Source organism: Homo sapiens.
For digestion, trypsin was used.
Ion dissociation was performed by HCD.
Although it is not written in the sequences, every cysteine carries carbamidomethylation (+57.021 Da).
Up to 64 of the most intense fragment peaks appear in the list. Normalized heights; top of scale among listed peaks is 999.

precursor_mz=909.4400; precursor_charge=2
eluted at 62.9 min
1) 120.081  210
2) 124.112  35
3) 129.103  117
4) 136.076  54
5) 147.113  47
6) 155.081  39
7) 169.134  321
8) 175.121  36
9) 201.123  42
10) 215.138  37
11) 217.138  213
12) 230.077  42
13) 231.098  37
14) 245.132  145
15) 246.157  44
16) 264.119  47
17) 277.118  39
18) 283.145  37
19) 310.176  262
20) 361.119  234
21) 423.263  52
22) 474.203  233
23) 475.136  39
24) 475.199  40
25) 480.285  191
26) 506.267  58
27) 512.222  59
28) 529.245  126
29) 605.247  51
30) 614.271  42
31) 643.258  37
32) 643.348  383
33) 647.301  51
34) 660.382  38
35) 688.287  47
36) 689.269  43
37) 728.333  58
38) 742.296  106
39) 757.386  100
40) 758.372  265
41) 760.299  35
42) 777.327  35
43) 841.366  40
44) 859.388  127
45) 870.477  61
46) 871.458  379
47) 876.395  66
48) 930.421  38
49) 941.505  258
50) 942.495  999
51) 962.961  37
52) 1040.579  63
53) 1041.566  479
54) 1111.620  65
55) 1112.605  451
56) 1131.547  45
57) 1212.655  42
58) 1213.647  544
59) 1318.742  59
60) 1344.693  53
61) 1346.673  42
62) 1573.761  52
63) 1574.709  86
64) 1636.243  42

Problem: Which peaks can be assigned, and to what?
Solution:
| m/z | ion |
|---|---|
| 147.113 | y1 |
| 310.176 | y2 |
| 423.263 | y3 |
| 480.285 | y4 |
| 643.348 | y5 |
| 758.372 | y6 |
| 871.458 | y7 |
| 942.495 | y8 |
| 1041.566 | y9 |
| 1112.605 | y10 |
| 1213.647 | y11 |
| 1344.693 | y12 |
| 1573.761 | y14 |
| 245.132 | b2 |
| 474.203 | b4 |
| 605.247 | b5 |
| 777.327 | b7 |
| 876.395 | b8 |
| 129.103 | y1-H2O |
| 688.287 | b6-H2O |
| 689.269 | b6-NH3 |
| 760.299 | b7-NH3 |
| 930.421 | b9-NH3 |
| 217.138 | a2 |
| 230.077 | int ND |
| 361.119 | int MND |
| 136.076 | immonium Y |

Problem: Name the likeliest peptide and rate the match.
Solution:
* LMNDMTAVALN[Deamidated]YGIYK	99%

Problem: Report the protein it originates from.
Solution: Heat shock protein 105 kDa (HSPH1, Q92598), residues 170 to 185.

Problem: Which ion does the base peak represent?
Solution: m/z 942.495 represents y8, namely the last 8 residues (ALNYGIYK), charge 1+.